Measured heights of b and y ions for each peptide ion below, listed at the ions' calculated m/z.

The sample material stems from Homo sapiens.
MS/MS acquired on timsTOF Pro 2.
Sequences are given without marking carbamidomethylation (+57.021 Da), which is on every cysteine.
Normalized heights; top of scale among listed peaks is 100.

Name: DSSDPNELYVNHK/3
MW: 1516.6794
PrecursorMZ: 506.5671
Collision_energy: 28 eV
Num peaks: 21
203.07 45 b2
284.17 48 y2
290.10 36 b3
330.68 45 y5^2
387.22 64 y6^2
398.21 34 y3
405.13 25 b4
451.74 40 y7^2
497.28 79 y4
502.18 35 b5
557.29 43 y9^2
614.80 44 y10^2
616.22 43 b6
658.32 33 y11^2
660.35 100 y5
745.26 46 b7
773.43 37 y6
858.35 32 b8
902.47 18 y7
1016.52 22 y8
1113.57 9 y9

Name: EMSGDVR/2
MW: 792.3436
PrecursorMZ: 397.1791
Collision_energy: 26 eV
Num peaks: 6
261.09 19 b2
274.19 86 y2
389.21 31 y3
446.24 57 y4
533.27 100 y5
664.31 21 y6

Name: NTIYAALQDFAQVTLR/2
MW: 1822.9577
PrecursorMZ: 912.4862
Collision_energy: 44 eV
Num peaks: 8
216.10 65 b2
329.18 45 b3
389.25 15 y3
563.28 31 b5
616.38 60 y5
687.41 100 y6
949.51 50 y8
1077.57 12 y9

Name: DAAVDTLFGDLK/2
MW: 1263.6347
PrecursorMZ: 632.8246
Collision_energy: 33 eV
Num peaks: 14
258.11 56 b3
260.20 22 y2
357.18 29 b4
375.22 23 y3
432.25 42 y4
472.20 11 b5
573.25 19 b6
579.31 80 y5
686.34 11 b7
692.40 46 y6
793.45 26 y7
908.47 100 y8
1007.54 52 y9
1078.58 18 y10

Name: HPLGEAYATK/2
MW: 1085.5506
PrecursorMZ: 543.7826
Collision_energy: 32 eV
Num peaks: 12
235.12 70 b2
319.20 46 y3
348.20 18 b3
482.26 45 y4
534.27 61 b5
605.30 98 b6
682.34 100 y6
739.36 61 y7
768.37 71 b7
839.40 43 b8
852.45 61 y8
949.50 43 y9

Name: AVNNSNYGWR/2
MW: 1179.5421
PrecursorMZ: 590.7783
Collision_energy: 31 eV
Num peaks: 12
285.16 65 b3
361.20 29 y2
399.20 70 b4
418.22 32 y3
581.28 100 y4
695.33 61 y5
782.36 33 y6
820.36 34 b8
896.40 50 y7
1006.44 29 b9
1010.44 32 y8
1109.51 48 y9

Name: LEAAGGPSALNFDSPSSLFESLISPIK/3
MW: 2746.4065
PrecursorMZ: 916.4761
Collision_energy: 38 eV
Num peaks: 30
243.13 52 b2
314.17 49 b3
357.25 80 y3
385.21 82 b4
442.23 39 b5
444.28 100 y4
499.25 60 b6
517.30 44 y9^2
557.37 61 y5
573.84 56 y10^2
670.45 48 y6
683.34 9 b8
709.40 98 y13^2
752.92 71 y14^2
754.37 87 b9
757.48 67 y7
867.46 50 b10
883.96 39 y16^2
886.52 23 y8
981.50 62 b11
997.53 9 y18^2
1033.59 33 y9
1125.09 11 y21^2
1128.57 22 b12
1153.60 9 y22^2
1182.11 9 y23^2
1243.60 22 b13
1320.74 31 y12
1330.63 20 b14
1504.83 21 y14